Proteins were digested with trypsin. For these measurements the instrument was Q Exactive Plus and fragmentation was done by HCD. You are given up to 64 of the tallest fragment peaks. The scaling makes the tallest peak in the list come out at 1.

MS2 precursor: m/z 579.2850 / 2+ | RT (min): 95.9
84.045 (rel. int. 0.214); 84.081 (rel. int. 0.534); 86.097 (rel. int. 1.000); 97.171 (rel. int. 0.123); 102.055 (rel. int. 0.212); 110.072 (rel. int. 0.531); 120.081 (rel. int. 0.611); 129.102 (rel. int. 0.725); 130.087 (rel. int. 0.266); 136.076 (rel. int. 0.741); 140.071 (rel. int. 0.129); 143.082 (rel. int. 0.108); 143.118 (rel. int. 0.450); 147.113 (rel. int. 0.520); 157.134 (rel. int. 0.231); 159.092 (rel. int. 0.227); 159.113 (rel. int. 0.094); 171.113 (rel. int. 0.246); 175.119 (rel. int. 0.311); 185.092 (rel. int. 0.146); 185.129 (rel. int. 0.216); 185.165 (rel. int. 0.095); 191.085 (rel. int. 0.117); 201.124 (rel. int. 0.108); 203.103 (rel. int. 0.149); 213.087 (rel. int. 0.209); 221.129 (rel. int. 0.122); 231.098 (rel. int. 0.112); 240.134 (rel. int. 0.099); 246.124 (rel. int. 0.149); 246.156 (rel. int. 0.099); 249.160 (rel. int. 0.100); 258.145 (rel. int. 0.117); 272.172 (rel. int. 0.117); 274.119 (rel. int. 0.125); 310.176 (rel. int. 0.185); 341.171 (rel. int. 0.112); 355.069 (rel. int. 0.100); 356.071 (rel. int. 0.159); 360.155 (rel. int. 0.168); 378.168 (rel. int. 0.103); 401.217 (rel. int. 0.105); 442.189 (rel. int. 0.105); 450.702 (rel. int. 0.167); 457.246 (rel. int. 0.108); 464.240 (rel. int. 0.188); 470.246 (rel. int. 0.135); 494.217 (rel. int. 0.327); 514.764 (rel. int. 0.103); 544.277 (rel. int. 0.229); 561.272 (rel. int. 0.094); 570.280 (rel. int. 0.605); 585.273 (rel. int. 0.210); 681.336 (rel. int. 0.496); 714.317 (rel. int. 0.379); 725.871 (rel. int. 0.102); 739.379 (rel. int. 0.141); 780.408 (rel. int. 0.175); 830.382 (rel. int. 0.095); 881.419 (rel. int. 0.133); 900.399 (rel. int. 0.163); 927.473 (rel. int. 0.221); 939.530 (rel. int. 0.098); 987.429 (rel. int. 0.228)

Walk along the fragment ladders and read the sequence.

From precursor m/z 579.2850 and charge 2+, the neutral mass comes to 1156.555 Da.

y fragments, read from the C-terminus, starting with one water and one proton (19.018):
y1 147.113: +128.095 = K
y2 310.176: +163.063 = Y
y3 457.246: +147.070 = F
y4 544.277: +87.031 = S
y5 681.336: +137.059 = H
y6 780.408: +99.072 = V
y7 927.473: +147.065 = F
Last y -> MH+ (whole peptide): 230.09 = a gap, perhaps E + T, or M + V

b series | from N-terminus | start H+ (1.007):
b2 231.098: +230.091 = a gap, perhaps E + T, or M + V
b3 378.168: +147.070 = F

These steps get as far as (230.091 Da)FVHSFYK, leaving the gaps open.

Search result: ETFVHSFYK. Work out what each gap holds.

230.091: ET, 230.090 by calculation
The whole peptide comes to 1156.555 Da, against 1156.555 measured.

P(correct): 0.99
Fragment matches:
- 84.045: imm. E-H2O
- 84.081: imm. K-NH3
- 102.055: a1
- 110.072: imm. H
- 120.081: imm. F
- 129.102: y1-H2O
- 130.087: y1-NH3
- 136.076: imm. Y
- 147.113: y1
- 203.103: a2
- 213.087: b2-H2O
- 231.098: b2
- 310.176: y2
- 341.171: y5++
- 360.155: b3-H2O
- 378.168: b3
- 457.246: y3
- 464.240: y7++
- 514.764: y8++
- 544.277: y4
- 570.280: precursor-H2O++
- 681.336: y5
- 780.408: y6
- 830.382: b7-H2O
- 927.473: y7